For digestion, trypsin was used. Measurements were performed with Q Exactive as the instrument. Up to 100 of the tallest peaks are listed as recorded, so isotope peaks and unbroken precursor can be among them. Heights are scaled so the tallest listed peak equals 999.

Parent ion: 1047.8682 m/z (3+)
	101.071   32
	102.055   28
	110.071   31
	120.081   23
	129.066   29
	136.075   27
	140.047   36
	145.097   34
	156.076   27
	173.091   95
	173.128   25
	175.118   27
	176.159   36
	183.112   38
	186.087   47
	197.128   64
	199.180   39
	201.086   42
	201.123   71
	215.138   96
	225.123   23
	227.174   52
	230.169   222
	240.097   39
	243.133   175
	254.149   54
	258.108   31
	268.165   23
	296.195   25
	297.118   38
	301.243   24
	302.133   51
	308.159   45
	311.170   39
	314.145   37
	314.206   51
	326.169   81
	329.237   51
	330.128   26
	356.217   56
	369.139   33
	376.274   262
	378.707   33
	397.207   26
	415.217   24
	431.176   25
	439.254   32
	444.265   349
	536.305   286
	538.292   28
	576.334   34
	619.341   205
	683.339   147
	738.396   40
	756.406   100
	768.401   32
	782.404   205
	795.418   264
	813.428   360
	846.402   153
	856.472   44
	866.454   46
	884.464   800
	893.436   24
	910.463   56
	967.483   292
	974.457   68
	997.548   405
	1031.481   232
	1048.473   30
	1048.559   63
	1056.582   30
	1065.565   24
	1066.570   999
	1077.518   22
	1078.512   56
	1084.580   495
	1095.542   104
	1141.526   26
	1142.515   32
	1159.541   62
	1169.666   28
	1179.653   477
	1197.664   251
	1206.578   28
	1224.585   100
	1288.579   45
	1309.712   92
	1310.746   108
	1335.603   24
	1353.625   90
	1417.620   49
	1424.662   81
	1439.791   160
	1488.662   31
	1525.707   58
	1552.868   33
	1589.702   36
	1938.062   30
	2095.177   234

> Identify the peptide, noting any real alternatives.
#1 (tmt)-VDPNTGALSIIEITAEEQGQYM(ox)C(cam)K(tmt) (very high, 99%)

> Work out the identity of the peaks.
101.071 imm(Q), 102.055 imm(E), 129.066 internal-GA, 136.075 imm(Y), 145.097 internal-TA-CO, 173.091 internal-TA, 173.128 internal-LS-CO, 183.112 internal-LS-H2O, 186.087 internal-QG, 197.128 internal-IT-H2O, 199.180 internal-II-CO, 201.086 internal-AE, 201.123 internal-LS, 215.138 internal-IT, 225.123 internal-IE-H2O, 227.174 internal-II, 230.169 cleaved tag, 240.097 internal-EQ-H2O, 243.133 internal-IE, 258.108 internal-EQ, 296.195 internal-LSI-H2O, 301.243 a1, 302.133 internal-TAE, 314.145 internal-QGQ, 314.206 internal-LSI, 329.237 b1, 330.128 internal-AEE, 356.217 internal-IIE, 376.274 y1, 415.217 internal-EITA, 431.176 internal-TAEE, 444.265 b2, 536.305 y2, 619.341 y3-CH4SO, 683.339 y3, 738.396 b5-H2O, 756.406 b5, 782.404 y4-CH4SO, 795.418 b6-H2O, 813.428 b6, 846.402 y4, 856.472 a7, 866.454 b7-H2O, 884.464 b7, 910.463 y5-CH4SO, 967.483 y6-CH4SO, 974.457 y5, 997.548 b8, 1031.481 y6, 1056.582 a9, 1066.570 b9-H2O, 1084.580 b9, 1095.542 y7-CH4SO, 1142.515 y7-NH3, 1159.541 y7, 1169.666 a10, 1179.653 b10-H2O, 1197.664 b10, 1224.585 y8-CH4SO, 1288.579 y8, 1310.746 b11, 1353.625 y9-CH4SO, 1417.620 y9, 1424.662 y10-CH4SO, 1439.791 b12, 1488.662 y10, 1525.707 y11-CH4SO, 1552.868 b13, 1589.702 y11

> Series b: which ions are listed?
b1, b2, b5, b6, b7, b8, b9, b10, b11, b12 and b13.

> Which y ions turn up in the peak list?
y1, y2, y3, y4, y5, y6, y7, y8, y9, y10 and y11.